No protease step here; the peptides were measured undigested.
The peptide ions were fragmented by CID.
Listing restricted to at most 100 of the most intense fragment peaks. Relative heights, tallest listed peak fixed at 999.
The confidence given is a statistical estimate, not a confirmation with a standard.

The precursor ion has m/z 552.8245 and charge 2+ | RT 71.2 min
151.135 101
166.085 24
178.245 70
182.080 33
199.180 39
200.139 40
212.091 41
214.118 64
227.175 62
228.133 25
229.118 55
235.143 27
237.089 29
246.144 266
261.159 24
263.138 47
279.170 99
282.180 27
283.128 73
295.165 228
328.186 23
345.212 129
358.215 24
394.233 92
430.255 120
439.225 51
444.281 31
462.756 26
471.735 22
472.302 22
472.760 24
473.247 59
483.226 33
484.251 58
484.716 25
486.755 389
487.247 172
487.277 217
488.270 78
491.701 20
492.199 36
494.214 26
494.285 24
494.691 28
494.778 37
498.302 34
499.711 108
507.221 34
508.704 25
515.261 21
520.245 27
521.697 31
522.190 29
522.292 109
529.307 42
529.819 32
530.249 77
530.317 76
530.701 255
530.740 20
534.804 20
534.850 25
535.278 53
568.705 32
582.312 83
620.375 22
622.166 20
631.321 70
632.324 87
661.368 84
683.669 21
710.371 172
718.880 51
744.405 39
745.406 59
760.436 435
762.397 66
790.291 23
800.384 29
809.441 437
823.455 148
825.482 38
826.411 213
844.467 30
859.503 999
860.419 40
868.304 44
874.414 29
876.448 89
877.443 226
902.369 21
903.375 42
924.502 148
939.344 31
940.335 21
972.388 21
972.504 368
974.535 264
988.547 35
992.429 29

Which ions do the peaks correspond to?
y2 +NI 246.144
y3 +V 345.212
y4 +V 444.281
b4 498.302
b5 +Y 661.368
b6 +V 760.436
b7 +V 859.503
b7^2 430.255
b8^2 +N 487.277
y2-H2O 228.133
y2-NH3 229.118
y3-NH3 328.186

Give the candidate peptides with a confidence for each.
1) RLLDYVVNI	99%
Probably co-isolated: LLMIFSHQL [z=2] - b2 227.175, b3 358.215, y4 484.251, y5 631.321, y6 744.405